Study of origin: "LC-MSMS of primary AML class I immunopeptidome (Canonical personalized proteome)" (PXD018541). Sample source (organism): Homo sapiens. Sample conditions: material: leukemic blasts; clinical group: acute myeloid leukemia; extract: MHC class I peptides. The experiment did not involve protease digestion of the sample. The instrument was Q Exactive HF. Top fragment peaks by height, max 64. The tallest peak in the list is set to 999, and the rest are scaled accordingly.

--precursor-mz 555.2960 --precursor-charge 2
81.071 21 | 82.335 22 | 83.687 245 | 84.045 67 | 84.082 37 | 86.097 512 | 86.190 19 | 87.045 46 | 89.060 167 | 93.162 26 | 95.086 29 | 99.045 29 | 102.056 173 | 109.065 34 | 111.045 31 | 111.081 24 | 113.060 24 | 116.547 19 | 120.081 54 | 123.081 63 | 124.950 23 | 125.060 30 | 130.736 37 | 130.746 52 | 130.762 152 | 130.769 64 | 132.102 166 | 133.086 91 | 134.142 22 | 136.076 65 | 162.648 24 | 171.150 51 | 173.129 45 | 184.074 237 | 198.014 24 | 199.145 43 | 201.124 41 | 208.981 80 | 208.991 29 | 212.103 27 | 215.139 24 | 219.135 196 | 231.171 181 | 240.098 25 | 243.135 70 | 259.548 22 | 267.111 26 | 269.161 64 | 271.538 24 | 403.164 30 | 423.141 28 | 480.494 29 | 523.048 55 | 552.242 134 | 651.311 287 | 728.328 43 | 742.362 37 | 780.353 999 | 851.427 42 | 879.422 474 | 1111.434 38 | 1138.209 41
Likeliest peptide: HEGDLVEVVL (confident, 99%)
PTMs: none; Formula: C49H80N12O17; Monoisotopic mass: 1108.5764 Da; Mass error: +0.9 ppm; Protein's organism: Homo sapiens; Neutral mass: 1108.577 Da
Fragment matches: imm(E-H2O) 84.045, imm(L/I) 86.097, imm(E) 102.056, y1 132.102, int. VV-CO 171.150, int. VV 199.145, y2 231.171, b2 267.111, b5 552.242, b6 651.311, b7 780.353, a8 851.427, b8 879.422